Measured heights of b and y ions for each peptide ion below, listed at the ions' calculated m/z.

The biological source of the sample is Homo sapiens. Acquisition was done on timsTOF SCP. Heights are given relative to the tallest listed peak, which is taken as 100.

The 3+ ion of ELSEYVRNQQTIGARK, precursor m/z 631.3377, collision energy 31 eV
* 825.4395 -> 65 y14++
* 795.3995 -> 100 b14++
* 781.9235 -> 67 y13++
* 773.4628 -> 43 y7+
* 721.3403 -> 33 b6+
* 717.4022 -> 70 y12++
* 674.8282 -> 82 b11++
* 645.4042 -> 50 y6+
* 586.3364 -> 82 y10++
* 560.2751 -> 6 b9++
* 431.2725 -> 80 y4+
* 147.1128 -> 6 y1+

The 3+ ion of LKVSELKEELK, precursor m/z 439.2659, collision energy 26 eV
* 975.5357 -> 22 y8+
* 759.4611 -> 38 y6+
* 646.3770 -> 34 y5+
* 601.8531 -> 46 y10++
* 557.3293 -> 34 b5+
* 537.8057 -> 100 y9++
* 518.2820 -> 61 y4+
* 488.2715 -> 44 y8++
* 380.2342 -> 46 y6++
* 341.2547 -> 17 b3+
* 279.1683 -> 80 b5++
* 260.1969 -> 25 y2+
* 242.1863 -> 32 b2+

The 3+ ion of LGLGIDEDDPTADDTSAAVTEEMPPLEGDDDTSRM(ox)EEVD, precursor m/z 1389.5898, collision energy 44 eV
* 1615.6970 -> 18 b16+
* 1528.6649 -> 17 b15+
* 1513.5594 -> 24 y13+
* 1384.5168 -> 24 y12+
* 1320.0522 -> 8 y24++
* 1312.5903 -> 7 b13+
* 1241.0176 -> 29 y22++
* 1205.4990 -> 21 y21++
* 1197.5634 -> 18 b12+
* 1155.9648 -> 52 y20++
* 1126.5262 -> 3 b11+
* 1105.4410 -> 36 y19++
* 1040.9197 -> 27 y18++
* 976.3984 -> 38 y17++
* 928.4258 -> 26 b9+
* 910.8782 -> 100 y16++
* 881.3669 -> 3 y7+
* 813.3989 -> 43 b8+
* 794.3349 -> 15 y6+
* 698.3719 -> 25 b7+
* 638.2338 -> 18 y5+
* 569.3293 -> 20 b6+
* 491.1984 -> 3 y4+
* 454.3024 -> 19 b5+
* 362.1558 -> 10 y3+

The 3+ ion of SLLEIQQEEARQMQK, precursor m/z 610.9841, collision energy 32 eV
* 1147.5525 -> 30 y9+
* 941.4938 -> 62 b8+
* 890.4512 -> 54 y7+
* 815.9145 -> 87 y13++
* 778.8905 -> 85 b13++
* 761.4087 -> 58 y6+
* 759.3725 -> 94 y12++
* 713.3702 -> 40 b12++
* 694.8512 -> 79 y11++
* 690.3716 -> 60 y5+
* 638.3091 -> 100 y10++
* 574.2798 -> 50 y9++
* 534.2704 -> 38 y4+
* 443.2500 -> 65 b4+
* 406.2119 -> 72 y3+
* 314.2074 -> 79 b3+
* 275.1714 -> 58 y2+

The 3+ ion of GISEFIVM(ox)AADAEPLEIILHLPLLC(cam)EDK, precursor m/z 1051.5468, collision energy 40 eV
* 1310.1923 -> 51 y23++
* 1204.1160 -> 100 y21++
* 1035.5179 -> 78 b10+
* 1002.0477 -> 75 y17++
* 987.5179 -> 35 y8+
* 893.4437 -> 53 b8+
* 874.4339 -> 26 y7+
* 746.4083 -> 42 b7+
* 647.3399 -> 42 b6+
* 619.3341 -> 67 y10++
* 551.2130 -> 81 y4+
* 534.2559 -> 64 b5+
* 387.1874 -> 50 b4+
* 262.1397 -> 45 y2+

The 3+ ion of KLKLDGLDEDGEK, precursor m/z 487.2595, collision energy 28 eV
* 862.3788 -> 31 y8+
* 805.3574 -> 23 y7+
* 692.2733 -> 60 y6+
* 666.3381 -> 55 y12++
* 657.3328 -> 46 b12++
* 655.4138 -> 55 b6+
* 598.3923 -> 62 b5+
* 577.2464 -> 52 y5+
* 448.2038 -> 100 y4+
* 333.1768 -> 44 y3+
* 276.1554 -> 51 y2+

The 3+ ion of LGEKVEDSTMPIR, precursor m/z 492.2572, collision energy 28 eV
* 959.4680 -> 36 b9+
* 948.4455 -> 75 y8+
* 771.3883 -> 20 b7+
* 617.3439 -> 56 y5+
* 588.3081 -> 65 y10++
* 516.2963 -> 66 y4+
* 474.7264 -> 90 y8++
* 428.2504 -> 100 b4+
* 385.2558 -> 81 y3+

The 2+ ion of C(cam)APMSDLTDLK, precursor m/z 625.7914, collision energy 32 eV
* 1019.5078 -> 28 y9+
* 922.4550 -> 29 y8+
* 791.4146 -> 38 y7+
* 704.3825 -> 39 y6+
* 589.3555 -> 46 y5+
* 547.2003 -> 58 b5+
* 476.2715 -> 67 y4+
* 329.1278 -> 100 b3+
* 260.1969 -> 33 y2+